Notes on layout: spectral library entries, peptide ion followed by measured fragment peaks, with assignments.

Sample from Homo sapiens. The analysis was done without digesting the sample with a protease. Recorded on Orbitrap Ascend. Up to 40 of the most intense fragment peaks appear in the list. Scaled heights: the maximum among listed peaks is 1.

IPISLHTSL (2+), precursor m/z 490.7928
  110.071 <0.041> imm(H)
  120.081 <0.131>
  132.102 <0.060> y_1
  183.149 <0.233> a_2
  187.144 <0.108>
  203.118 <0.073>
  211.144 <0.078> b_2
  219.133 <0.056> y_2
  271.144 <0.080>
  359.697 <0.043>
  393.210 <0.046>
  416.239 <0.044> b_8-H2O^2
  439.231 <0.076> y_4-H2O
  457.240 <0.047> y_4
  548.318 <0.064> internal PISLH
  564.276 <0.049>
  628.212 <0.097>
  631.359 <0.052>
  639.347 <0.094> y_6-H2O
  649.366 <0.091> internal PISLHT
  657.357 <0.255> y_6
  736.399 <0.101>
  750.356 <0.072>
  752.431 <0.095> y_7-H2O
  759.396 <0.086>
  765.426 <0.150>
  770.441 <0.206> y_7
  803.423 <0.146>
  814.313 <0.057>
  832.322 <0.224>
  847.451 <0.125>
  849.480 <0.266> b_8
  867.393 <0.041>
  867.493 <1.000> y_8
  891.479 <0.052>
  932.530 <0.281>
  935.504 <0.255>
  950.489 <0.041>
  979.405 <0.248>
  1063.572 <0.172>
Probability: 99%

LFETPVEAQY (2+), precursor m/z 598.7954
  120.081 <0.539> imm(F)
  129.102 <0.299>
  136.076 <0.263> imm(Y)
  165.055 <0.250>
  169.133 <0.125> internal PV-CO
  182.081 <0.370> y_1
  197.129 <0.075> internal PV
  200.103 <0.158> internal AQ
  233.165 <1.000> a_2
  247.108 <0.067>
  261.160 <0.281> b_2
  292.129 <0.201> y_2-H2O
  293.114 <0.306> y_2-NH3
  310.140 <0.123> y_2
  310.176 <0.104>
  326.171 <0.241> internal PVE
  364.151 <0.072> y_3-NH3
  378.166 <0.063> internal FET
  381.177 <0.057> y_3
  397.210 <0.151> internal PVEA
  427.219 <0.057> internal ETPV
  491.250 <0.168> b_4
  497.271 <0.100>
  498.766 <0.056>
  525.266 <0.187> internal PVEAQ
  533.823 <0.056>
  588.303 <0.059> b_5
  623.376 <0.082>
  669.361 <0.061> b_6-H2O
  687.370 <0.084> b_6
  706.341 <0.181> y_6
  722.443 <0.082>
  798.404 <0.126> b_7-H2O
  816.415 <0.246> b_7
  937.537 <0.776>
  969.443 <0.136>
  996.527 <0.071>
  1068.512 <0.166>
  1179.581 <0.074>
  1196.684 <0.892>
Probability: 99%